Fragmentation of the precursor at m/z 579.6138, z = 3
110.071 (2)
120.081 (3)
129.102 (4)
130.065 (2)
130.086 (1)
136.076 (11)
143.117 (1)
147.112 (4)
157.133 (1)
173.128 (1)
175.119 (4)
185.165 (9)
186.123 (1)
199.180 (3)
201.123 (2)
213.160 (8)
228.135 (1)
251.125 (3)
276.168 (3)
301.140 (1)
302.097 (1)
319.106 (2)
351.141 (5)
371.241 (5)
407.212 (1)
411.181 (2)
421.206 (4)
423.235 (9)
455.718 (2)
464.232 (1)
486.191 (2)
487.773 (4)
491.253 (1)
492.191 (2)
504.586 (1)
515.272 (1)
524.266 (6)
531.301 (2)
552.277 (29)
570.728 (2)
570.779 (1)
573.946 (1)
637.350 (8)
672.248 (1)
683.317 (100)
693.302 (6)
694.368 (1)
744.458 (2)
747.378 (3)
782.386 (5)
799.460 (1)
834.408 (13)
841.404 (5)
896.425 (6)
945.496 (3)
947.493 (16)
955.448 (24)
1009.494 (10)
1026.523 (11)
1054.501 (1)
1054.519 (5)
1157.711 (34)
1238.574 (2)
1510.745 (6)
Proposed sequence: LC[+57.0215]HLLGM[+15.9949]NVMEFTR, 99%
Modifications: carbamidomethylation on C2 and oxidation on M7
Cleavages seen: 11 of 13
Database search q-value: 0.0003
Source protein: Myosin-10 (MYH10, P35580)
Location: 381-394
Species: Homo sapiens
Fragment assignments:
110.071 (2) imm H
120.081 (3) imm F
129.102 (4) ?
130.065 (2) ?
130.086 (1) ?
136.076 (11) ?
143.117 (1) ?
147.112 (4) ?
157.133 (1) ?
173.128 (1) ?
175.119 (4) y1
185.165 (9) ?
186.123 (1) ?
199.180 (3) ?
201.123 (2) ?
213.160 (8) ?
228.135 (1) ?
251.125 (3) ?
276.168 (3) y2
301.140 (1) ?
302.097 (1) ?
319.106 (2) internal-GM[+15.9949]N
351.141 (5) ?
371.241 (5) ?
407.212 (1) ?
411.181 (2) b3
421.206 (4) b7++
423.235 (9) y3
455.718 (2) ?
464.232 (1) ?
486.191 (2) ?
487.773 (4) ?
491.253 (1) ?
492.191 (2) internal-M[+15.9949]NVM
504.586 (1) ?
515.272 (1) ?
524.266 (6) b4
531.301 (2) ?
552.277 (29) y4
570.728 (2) ?
570.779 (1) ?
573.946 (1) ?
637.350 (8) b5
672.248 (1) ?
683.317 (100) y5
693.302 (6) ?
694.368 (1) b6
744.458 (2) ?
747.378 (3) ?
782.386 (5) y6
799.460 (1) ?
834.408 (13) ?
841.404 (5) b7
896.425 (6) y7
945.496 (3) ?
947.493 (16) ?
955.448 (24) b8
1009.494 (10) ?
1026.523 (11) a9
1054.501 (1) ?
1054.519 (5) b9
1157.711 (34) ?
1238.574 (2) ?
1510.745 (6) ?

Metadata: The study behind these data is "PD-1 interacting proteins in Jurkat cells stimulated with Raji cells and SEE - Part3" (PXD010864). The sample is from Homo sapiens. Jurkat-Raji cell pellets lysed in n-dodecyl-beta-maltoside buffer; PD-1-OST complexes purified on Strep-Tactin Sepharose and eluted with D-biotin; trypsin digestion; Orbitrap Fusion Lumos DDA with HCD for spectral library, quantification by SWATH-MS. Recorded for this sample: strain: Jurkat T cells with Raji B cells; material: cell lysate; extract: Strep-Tactin affinity purification of PD-1 complexes. Proteins were proteolysed with trypsin. The mass spectrometer was Orbitrap Fusion Lumos. The peak lists were processed by MaxQuant, which moves fragments of known charge to their 1+ m/z.